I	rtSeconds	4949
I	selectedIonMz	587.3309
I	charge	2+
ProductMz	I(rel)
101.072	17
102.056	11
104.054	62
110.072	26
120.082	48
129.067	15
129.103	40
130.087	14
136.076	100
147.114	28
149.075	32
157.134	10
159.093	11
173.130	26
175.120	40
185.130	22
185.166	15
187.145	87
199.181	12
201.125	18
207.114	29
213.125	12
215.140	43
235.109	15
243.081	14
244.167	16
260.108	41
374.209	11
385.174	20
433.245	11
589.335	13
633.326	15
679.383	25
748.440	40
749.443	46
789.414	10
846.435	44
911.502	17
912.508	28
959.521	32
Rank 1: TLLGGVITEDR
Assignment confidence: 99%
Error: +6.1 ppm; Cleavages seen: 5 of 10; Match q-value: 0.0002; Species: Candida albicans; Precursor neutral mass: 1172.647 Da
Peak identities:
102.056,immonium E
175.120,y1
187.145,a2
215.140,b2
633.326,y5
789.414,y7
846.435,y8
959.521,y9

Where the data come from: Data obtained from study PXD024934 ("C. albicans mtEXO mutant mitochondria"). Species: Candida albicans. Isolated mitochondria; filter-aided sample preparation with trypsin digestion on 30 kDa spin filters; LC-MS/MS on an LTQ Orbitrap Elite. The sample: material: isolated mitochondria; extract: FASP trypsin digest. The digestion used trypsin. The spectra come from LTQ Orbitrap Elite, and fragmentation was by HCD.